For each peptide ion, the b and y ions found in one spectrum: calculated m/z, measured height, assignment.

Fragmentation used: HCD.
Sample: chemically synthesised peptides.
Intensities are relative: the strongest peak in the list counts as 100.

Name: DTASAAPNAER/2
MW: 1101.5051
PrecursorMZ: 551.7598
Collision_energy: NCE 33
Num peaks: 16
175.119 10 y1
217.082 20 b2
288.119 6 b3
293.651 9 y5++
304.162 2 y2
329.169 2 y6++
375.151 4 b4
375.199 2 y3
446.188 3 b5
489.242 3 y4
517.225 2 b6
586.294 100 y5
657.331 61 y6
728.369 47 y7
815.401 64 y8
886.438 33 y9

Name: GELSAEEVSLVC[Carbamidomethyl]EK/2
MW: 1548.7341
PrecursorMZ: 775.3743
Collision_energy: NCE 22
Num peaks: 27
147.113 7 y1
187.071 25 b2
276.155 13 y2
300.155 31 b3
387.187 25 b4
436.186 84 y3
458.225 20 b5
535.254 42 y4
546.766 2 y9++
587.267 20 b6
625.800 5 y11++
648.339 27 y5
682.342 45 y12++
716.310 24 b7
735.371 100 y6
815.378 36 b8
834.439 55 y7
902.410 11 b9
963.482 62 y8
1015.494 9 b10
1092.524 80 y9
1114.563 24 b11
1163.561 51 y10
1250.593 64 y11
1274.593 4 b12
1363.677 7 y12
1403.636 4 b13

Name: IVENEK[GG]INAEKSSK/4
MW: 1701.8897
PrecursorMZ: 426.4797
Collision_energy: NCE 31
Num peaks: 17
147.113 31 y1
213.160 38 b2
234.145 13 y2
289.661 9 y5++
321.177 58 y3
325.179 13 y6++
382.201 46 y7++
438.743 58 y8++
449.272 42 y4
559.812 40 y9++
578.314 49 y5
624.333 47 y10++
649.352 63 y6
681.355 100 y11++
745.876 46 y12++
763.394 99 y7
876.479 48 y8

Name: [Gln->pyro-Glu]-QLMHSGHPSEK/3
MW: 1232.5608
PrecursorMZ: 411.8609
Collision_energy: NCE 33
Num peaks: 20
147.113 35 y1
225.123 5 b2
230.624 76 y4++
276.155 18 y2
299.153 10 y5++
327.664 3 y6++
363.187 53 y3
371.180 23 y7++
387.671 14 b7++
439.709 34 y8++
460.240 100 y4
479.714 13 b9++
493.223 26 b4
505.230 7 y9++
544.235 6 b10++
580.255 21 b5
637.276 32 b6
654.321 6 y6
741.353 16 y7
774.335 26 b7

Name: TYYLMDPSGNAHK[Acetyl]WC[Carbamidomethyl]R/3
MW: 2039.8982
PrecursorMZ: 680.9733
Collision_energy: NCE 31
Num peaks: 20
175.119 4 y1
265.118 30 b2
335.150 2 y2
428.182 12 b3
521.229 10 y3
535.751 7 y8++
579.267 8 y9++
627.793 100 y10++
685.307 20 y11++
691.334 10 y4
750.827 21 y12++
807.369 14 y13++
828.393 12 y5
888.901 16 y14++
899.430 8 y6
1013.473 6 y7
1070.495 6 y8
1157.527 7 y9
1254.580 24 y10
1369.607 5 y11